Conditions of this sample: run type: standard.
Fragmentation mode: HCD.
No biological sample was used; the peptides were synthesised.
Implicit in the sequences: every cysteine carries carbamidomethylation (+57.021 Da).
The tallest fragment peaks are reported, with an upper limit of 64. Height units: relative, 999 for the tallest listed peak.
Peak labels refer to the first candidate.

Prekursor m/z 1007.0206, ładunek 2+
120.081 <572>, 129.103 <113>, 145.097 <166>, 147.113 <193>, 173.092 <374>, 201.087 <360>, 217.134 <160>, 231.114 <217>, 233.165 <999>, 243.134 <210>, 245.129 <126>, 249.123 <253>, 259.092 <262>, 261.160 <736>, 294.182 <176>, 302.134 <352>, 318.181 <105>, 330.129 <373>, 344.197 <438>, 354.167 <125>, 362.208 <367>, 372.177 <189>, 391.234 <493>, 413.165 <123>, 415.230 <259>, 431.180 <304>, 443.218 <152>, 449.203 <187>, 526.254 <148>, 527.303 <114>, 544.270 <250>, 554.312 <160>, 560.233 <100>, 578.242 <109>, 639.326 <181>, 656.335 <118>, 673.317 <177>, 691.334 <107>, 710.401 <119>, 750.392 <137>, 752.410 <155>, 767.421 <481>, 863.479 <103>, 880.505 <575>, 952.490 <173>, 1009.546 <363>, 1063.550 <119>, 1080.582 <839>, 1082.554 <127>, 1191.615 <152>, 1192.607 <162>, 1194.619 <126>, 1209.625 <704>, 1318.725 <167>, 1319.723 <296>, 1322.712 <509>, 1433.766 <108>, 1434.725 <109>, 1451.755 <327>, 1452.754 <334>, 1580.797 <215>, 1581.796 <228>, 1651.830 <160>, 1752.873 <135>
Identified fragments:
a2: 233.165
y9: 1080.582
b2: 261.160
y10: 1209.625
y7: 880.505
F immonium: 120.081
y11: 1322.712
y3: 391.234
y6: 767.421
b3-H2O: 344.197
int. TA: 173.092
int. AEE: 330.129
b3: 362.208
y8: 1009.546
int. AE: 201.087
int. TAE: 302.134
y12 iso1: 1452.754
y12: 1451.755
int. TAEE: 431.180
int. EE: 259.092
b4-H2O: 415.230
int. FT: 249.123
y13 iso1: 1581.796
int. FT-H2O: 231.114
y13: 1580.797
int. EL: 243.134
y1: 147.113
int. EEL: 372.177
int. FTAE: 449.203
b6-H2O: 673.317
y2: 294.182
int. TA-CO: 145.097
y10-NH3: 1192.607
y14: 1651.830
int. PF-CO: 217.134
int. AEEL: 443.218
y10-H2O: 1191.615
y6-NH3: 750.392
y15: 1752.873
int. PF: 245.129
int. EEL-H2O: 354.167
y9-NH3: 1063.550
y5: 710.401
y1-H2O: 129.103
y12-NH3: 1434.725
b6: 691.334
y7-NH3: 863.479
Best match: IFTAEELEAEIGRYPFK
Estimated confidence: high
Close rivals: none close
PTMs: none | Calculated mass: 2012.0255 Da | Precursor mass error: +0.6 ppm